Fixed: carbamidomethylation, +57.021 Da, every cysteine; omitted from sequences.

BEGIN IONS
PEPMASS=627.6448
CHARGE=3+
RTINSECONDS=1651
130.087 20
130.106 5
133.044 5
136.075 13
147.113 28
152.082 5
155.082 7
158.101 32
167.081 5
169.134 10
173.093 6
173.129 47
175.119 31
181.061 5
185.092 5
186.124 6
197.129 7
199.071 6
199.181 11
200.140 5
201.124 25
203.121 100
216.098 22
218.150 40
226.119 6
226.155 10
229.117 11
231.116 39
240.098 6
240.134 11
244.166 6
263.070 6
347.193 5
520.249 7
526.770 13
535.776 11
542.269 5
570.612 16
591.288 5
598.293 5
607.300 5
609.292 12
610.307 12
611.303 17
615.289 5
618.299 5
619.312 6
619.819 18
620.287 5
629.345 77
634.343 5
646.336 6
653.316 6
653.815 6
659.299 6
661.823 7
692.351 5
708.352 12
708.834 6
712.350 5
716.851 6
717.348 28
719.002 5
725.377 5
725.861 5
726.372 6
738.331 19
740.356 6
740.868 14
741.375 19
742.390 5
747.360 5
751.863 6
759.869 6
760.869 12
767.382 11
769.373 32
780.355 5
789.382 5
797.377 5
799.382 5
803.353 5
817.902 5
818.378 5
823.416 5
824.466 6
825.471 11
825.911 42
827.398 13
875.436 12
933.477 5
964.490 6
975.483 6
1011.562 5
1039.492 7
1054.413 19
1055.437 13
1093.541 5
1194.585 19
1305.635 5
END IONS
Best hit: MVLSQQTEDSKSTVEAK
Match probability: 0.90
PTMs: none
Formula: C77H133N21O31S
Calculated mass: 1879.9197 Da
Backbone bonds with an ion: 12 of 16
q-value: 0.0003
Source protein: Ankyrin-3 (ANK3, Q12955)
Protein's organism: Homo sapiens
Precursor neutral mass: 1879.913 Da
Explained peaks:
203.12: a2
825.91: y15^2+
218.15: y2
231.12: b2
769.37: y14^2+
717.35: y13-NH3^2+
147.11: y1
201.12: y2-NH3
130.09: y1-NH3
1194.59: y11
875.44: y16^2+
760.87: y14-NH3^2+
661.82: y12^2+
659.30: b12-NH3^2+
716.85: y13-H2O^2+
653.82: y12-NH3^2+ M+1
653.32: y12-NH3^2+
964.49: y9
634.34: y6
725.86: y13^2+
347.19: y3
1305.64: y12-NH3
615.29: b11-H2O^2+
200.14: y2-H2O
1093.54: y10
542.27: b5-NH3

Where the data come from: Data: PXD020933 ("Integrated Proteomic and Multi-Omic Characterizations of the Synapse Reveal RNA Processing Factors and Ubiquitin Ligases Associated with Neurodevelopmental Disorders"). Species in the dataset: Homo sapiens and Mus musculus. Experimental condition: strain: hiPSC-derived induced neurons; material: induced neurons; time: 3 weeks; extract: postsynaptic density fraction. Proteins were digested with trypsin. Peptides were fragmented with HCD and the spectra were recorded on Q Exactive.